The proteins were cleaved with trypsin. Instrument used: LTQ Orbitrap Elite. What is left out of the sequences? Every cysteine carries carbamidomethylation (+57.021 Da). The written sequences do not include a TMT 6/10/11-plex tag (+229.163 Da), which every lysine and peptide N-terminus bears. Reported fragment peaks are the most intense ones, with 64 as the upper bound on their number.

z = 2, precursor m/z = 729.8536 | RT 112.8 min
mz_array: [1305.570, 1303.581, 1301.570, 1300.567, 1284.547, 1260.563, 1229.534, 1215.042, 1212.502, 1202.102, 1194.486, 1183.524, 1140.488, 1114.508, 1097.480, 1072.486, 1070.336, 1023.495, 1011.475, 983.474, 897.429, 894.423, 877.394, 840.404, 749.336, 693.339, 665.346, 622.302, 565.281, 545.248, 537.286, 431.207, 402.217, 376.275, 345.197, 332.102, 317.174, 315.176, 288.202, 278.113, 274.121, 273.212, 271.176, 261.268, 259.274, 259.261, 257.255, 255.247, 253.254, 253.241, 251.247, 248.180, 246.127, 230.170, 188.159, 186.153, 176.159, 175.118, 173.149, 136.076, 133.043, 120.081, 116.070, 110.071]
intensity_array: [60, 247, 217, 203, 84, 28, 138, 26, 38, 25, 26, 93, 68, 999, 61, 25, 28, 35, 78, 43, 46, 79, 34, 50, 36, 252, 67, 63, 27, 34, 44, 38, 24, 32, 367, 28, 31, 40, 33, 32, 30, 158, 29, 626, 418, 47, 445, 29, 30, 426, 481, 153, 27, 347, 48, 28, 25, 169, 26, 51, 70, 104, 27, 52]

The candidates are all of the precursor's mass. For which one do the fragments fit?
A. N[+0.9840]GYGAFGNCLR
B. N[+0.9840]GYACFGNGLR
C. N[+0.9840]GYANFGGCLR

A = N[+0.9840]GYGAFGNCLR.

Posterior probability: 99%
Peak annotations: imm. F 120.081; imm. C(cam) 133.043; imm. Y 136.076; y1 175.118; cleaved tag 230.170; y2-NH3 271.176; GYG internal 278.113; y2 288.202; GNC internal 332.102; b1 345.197; b2 402.217; y3-NH3 431.207; a3 537.286; y4-NH3 545.248; b3 565.281; b4 622.302; a5 665.346; b5 693.339; y6-NH3 749.336; b6 840.404; y8-NH3 877.394; y8 894.423; b7 897.429; a8 983.474; b8 1011.475; y10-NH3 1097.480; y10 1114.508